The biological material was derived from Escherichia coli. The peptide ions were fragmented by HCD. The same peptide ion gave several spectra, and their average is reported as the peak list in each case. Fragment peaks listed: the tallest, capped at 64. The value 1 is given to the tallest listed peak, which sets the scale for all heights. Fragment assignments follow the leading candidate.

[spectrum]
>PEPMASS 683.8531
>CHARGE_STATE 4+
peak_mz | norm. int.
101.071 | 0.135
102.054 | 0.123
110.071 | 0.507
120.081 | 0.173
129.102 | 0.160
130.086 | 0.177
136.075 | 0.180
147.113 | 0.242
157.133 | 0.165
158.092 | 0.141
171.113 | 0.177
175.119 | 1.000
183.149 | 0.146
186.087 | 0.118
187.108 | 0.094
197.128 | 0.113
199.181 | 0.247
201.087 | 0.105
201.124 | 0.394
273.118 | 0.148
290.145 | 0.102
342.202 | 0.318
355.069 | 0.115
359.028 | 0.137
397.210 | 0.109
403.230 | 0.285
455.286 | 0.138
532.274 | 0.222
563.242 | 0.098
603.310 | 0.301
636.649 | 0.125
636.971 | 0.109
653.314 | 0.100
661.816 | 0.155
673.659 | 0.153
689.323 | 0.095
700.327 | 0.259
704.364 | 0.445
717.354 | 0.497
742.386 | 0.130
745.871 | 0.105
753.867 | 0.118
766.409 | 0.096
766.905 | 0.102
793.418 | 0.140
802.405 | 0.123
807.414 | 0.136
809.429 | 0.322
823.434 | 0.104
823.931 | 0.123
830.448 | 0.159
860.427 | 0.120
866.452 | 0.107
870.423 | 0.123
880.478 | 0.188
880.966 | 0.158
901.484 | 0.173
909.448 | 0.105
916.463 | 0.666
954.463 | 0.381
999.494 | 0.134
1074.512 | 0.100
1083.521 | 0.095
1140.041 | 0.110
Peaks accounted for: 175.12 is y1 | 717.35 is y6 | 201.12 is a2 | 954.46 is y18^2 | 342.20 is b3 | 603.31 is y5 | 403.23 is y3 | 700.33 is y6-NH3 | 532.27 is y4 | 136.08 is immonium Y | 171.11 is int(GL) | 901.48 is y8 | 273.12 is y2-NH3 | 158.09 is y1-NH3 | 455.29 is b4 | 101.07 is immonium Q | 870.42 is y16^2 | 102.05 is immonium E | 186.09 is int(NA) | 201.09 is int(AE) | 290.15 is y2 | 1074.51 is y20-NH3^2
Plausible peptides: {"IDILLEQPAYAGLPIADALNAELDR, carrying a potassium ion in place of a proton (+37.956 Da) at an undetermined site": "99%"}
Species: Escherichia coli